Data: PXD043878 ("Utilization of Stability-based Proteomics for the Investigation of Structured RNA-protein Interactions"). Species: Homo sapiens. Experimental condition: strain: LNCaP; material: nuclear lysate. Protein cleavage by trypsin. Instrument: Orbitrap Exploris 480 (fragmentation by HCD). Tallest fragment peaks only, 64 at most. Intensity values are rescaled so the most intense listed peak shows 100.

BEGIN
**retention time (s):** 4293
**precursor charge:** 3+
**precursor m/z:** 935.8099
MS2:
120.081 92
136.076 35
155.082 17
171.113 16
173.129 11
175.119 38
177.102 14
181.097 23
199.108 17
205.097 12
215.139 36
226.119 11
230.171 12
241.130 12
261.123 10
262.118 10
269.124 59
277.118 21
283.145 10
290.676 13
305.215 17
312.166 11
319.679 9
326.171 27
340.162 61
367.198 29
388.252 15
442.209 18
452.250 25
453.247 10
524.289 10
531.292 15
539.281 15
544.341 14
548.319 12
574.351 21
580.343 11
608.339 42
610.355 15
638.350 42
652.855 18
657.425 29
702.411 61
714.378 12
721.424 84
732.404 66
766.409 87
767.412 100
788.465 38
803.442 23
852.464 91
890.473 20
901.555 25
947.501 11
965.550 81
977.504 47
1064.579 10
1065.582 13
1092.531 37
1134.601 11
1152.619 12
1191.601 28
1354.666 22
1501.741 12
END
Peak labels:
ion	m/z
F immonium	120.081
Y immonium	136.076
internal-PG	155.082
y1	175.119
internal-PY	261.123
internal-PGN	269.124
tag ion	305.215
internal-PGNA	340.162
b1	452.250
y4-NH3	531.292
b3-CH4SO	544.341
y4	548.319
a3	580.343
b3	608.339
b4-CH4SO	657.425
b4	721.424
y6	732.404
b5-CH4SO	788.465
y7	803.442
b5	852.464
y8	890.473
b6-CH4SO	901.555
b6	965.550
y9	977.504
y10	1092.531
y11	1191.601
y12	1354.666
y13	1501.741
Likeliest peptide: (+304.21)-M(+15.99)GVLMLPGNAFYVDSSAPSPYLR
Estimated probability: 0.99
Molecular formula: C121[13C]7H198N28[15N]2O36S2; Backbone bonds with an ion: 15 of 22; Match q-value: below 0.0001; Taxon: Homo sapiens; Observed mass: 2804.408 Da; Order not shown by the fragments: G2-V3, P7-A10, P18-S19, P20-L22